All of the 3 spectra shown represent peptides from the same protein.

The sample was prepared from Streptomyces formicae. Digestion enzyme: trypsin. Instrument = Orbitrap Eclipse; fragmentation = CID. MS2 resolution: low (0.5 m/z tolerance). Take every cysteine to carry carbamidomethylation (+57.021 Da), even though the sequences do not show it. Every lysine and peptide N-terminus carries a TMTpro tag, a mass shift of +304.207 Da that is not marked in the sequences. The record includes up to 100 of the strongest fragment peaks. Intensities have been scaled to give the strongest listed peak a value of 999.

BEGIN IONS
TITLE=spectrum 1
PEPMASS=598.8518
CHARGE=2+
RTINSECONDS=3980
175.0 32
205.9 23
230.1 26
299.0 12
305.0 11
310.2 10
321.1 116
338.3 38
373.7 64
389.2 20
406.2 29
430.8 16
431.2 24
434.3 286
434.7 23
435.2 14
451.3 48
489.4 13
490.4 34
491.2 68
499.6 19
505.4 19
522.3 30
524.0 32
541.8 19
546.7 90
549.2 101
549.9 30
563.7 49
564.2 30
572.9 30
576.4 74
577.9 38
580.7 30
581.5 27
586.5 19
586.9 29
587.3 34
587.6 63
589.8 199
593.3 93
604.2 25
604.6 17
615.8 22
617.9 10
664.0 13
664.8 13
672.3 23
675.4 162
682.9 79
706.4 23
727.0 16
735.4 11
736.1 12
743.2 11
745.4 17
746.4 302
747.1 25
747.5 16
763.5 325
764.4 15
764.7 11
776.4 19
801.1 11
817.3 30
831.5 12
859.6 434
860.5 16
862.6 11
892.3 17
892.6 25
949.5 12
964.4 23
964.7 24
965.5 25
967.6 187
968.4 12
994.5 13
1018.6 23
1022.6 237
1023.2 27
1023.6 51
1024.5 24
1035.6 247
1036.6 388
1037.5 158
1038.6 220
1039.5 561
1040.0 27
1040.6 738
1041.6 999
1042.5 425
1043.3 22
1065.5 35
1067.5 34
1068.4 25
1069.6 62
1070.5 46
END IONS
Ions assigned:
  175.0 y(1)
  321.1 y(2)-NH3
  338.3 y(2)
  406.2 a(1)
  434.3 b(1)
  451.3 y(3)
  491.2 b(2)
  522.3 y(4)
  589.8 precursor-H2O 2+
  593.3 y(5)
  675.4 b(4)
  706.4 y(6)
  746.4 b(5)
  763.5 y(7)
  764.4 y(7) 13C
  859.6 b(6)
  860.5 b(6) 13C
  1022.6 b(7)
Putative IDs:
  EGIAALYR | 99%

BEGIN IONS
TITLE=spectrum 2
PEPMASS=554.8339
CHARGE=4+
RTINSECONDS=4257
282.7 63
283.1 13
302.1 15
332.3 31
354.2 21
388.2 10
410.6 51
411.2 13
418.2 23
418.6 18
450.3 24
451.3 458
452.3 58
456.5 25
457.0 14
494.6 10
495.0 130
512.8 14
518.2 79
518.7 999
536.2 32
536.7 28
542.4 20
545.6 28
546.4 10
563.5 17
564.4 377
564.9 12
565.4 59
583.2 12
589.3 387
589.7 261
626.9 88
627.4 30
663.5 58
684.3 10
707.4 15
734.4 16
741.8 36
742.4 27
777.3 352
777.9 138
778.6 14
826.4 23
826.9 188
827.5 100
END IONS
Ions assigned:
  282.7 y(2) 2+
  332.3 y(3) 2+
  451.3 y(1)
  452.3 y(1) 13C
  564.4 y(2)
  626.9 b(5) 2+
  663.5 y(3)
  741.8 b(7) 2+
  777.3 b(8) 2+
  826.9 b(9) 2+
Putative IDs:
  ECLIKDDAVLK | 99%

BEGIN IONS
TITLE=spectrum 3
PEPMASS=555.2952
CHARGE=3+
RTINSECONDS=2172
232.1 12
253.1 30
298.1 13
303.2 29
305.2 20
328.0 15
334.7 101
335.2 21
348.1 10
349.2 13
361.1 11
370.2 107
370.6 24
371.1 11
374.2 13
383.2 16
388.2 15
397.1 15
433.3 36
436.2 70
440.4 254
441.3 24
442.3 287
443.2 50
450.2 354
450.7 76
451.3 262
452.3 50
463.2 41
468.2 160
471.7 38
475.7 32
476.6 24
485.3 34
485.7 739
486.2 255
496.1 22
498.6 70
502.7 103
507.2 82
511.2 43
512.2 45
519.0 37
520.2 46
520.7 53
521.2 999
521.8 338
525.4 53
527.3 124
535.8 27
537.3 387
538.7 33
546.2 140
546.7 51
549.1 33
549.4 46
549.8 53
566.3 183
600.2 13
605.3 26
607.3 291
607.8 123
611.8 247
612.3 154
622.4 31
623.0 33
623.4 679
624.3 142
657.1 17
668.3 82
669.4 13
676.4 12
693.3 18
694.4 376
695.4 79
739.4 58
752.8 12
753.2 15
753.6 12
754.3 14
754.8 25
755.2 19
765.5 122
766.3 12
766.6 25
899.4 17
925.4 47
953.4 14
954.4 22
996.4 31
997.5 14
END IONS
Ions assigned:
  334.7 b(3) 2+
  370.2 b(4) 2+
  433.3 y(1)-H2O
  442.3 b(1)
  443.2 b(1) 13C
  450.2 b(5) 2+
  451.3 y(1)
  452.3 y(1) 13C
  463.2 y(6) 2+
  485.7 b(6) 2+
  521.2 b(7) 2+
  549.8 b(8) 2+
  566.3 y(2)
  605.3 y(3)-H2O
  607.3 b(9) 2+
  611.8 y(9) 2+
  623.4 y(3)
  624.3 y(3) 13C
  668.3 b(3)
  669.4 b(3) 13C
  694.4 y(4)
  695.4 y(4) 13C
  739.4 b(4)
  765.5 y(5)
  766.3 y(5) 13C
  899.4 b(5)
  925.4 y(6)
  996.4 y(7)
  997.5 y(7) 13C
Putative IDs:
  HPEACAAGDK | 99%

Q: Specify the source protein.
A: Glutathione hydrolase proenzyme (KY5_6696, A0A291QJS0).

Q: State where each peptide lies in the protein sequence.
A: EGIAALYR (219-226), ECLIKDDAVLK (355-365), HPEACAAGDK (375-384).

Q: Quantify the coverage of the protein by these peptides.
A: 29 of 584 residues covered (5%).